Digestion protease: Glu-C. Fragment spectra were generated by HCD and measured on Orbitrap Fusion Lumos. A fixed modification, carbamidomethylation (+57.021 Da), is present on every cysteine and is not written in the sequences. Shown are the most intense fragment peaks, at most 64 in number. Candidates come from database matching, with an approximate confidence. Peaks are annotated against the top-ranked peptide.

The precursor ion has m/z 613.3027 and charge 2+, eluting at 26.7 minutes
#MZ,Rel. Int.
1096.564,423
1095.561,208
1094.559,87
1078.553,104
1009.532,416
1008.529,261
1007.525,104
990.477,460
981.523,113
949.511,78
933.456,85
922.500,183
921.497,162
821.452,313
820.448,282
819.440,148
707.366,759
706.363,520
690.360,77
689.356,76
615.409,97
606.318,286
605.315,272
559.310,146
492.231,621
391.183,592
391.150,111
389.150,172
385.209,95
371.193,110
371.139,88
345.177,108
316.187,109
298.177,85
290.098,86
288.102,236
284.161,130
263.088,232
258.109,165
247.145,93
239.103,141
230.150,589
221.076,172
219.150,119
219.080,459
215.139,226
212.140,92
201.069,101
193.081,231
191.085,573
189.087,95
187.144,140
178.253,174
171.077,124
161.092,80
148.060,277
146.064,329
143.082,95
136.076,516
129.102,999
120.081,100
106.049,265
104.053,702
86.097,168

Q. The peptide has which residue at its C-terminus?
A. Glutamate, symbol E.

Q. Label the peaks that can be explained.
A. y1 +E = 148.060; y2 +D = 263.088; y3 +K = 391.183; y4 +T = 492.231; y5 +L = 605.315; y6 +T = 706.363; y7 +L = 819.440; y9 +ST = 1007.525; y10 +S = 1094.559; b2 +MS = 219.080; b10 = 1078.553; b2-H2O = 201.069; b3-H2O = 288.102; b4-H2O = 389.150; a2 = 191.085; TLT-H2O internal = 298.177; TLT internal = 316.187; TKD internal = 345.177; immonium L/I = 86.097; immonium M = 104.053

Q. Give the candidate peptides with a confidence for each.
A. MSSTLTLTKDE
Probability correct: 99%

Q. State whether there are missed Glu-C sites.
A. None present.

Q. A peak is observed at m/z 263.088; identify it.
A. m/z 263.088 is due to y2, that is, the last 2 residues (DE), charge 1+.

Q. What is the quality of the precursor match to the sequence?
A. Theoretical m/z = 613.3027, thus error = +0.1 ppm.